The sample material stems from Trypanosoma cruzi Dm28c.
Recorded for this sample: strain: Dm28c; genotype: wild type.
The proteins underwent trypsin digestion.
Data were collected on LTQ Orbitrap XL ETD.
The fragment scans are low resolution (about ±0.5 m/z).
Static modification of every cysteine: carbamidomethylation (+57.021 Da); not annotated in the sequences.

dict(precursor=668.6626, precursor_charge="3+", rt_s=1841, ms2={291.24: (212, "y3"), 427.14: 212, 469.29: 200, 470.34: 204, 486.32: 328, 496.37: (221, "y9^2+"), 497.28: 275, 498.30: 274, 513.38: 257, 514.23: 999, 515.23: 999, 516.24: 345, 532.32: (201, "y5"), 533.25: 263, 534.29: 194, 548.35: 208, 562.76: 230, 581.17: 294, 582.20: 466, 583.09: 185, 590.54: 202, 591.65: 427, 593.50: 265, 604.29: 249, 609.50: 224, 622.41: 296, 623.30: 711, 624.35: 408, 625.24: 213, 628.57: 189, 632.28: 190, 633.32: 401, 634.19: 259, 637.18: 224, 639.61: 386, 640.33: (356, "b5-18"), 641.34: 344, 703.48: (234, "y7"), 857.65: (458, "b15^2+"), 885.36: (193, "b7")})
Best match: REIVCVQAGQCGNQIGSK
Assignment confidence: good, 90%
Mods: only the fixed ones; Elemental formula: C80H138N28O28S2; Calculated monoisotopic mass: 2002.9677 Da; Explained intensity: 15%; Bonds covered: 5 of 17; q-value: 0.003; Observed mass: 2002.966 Da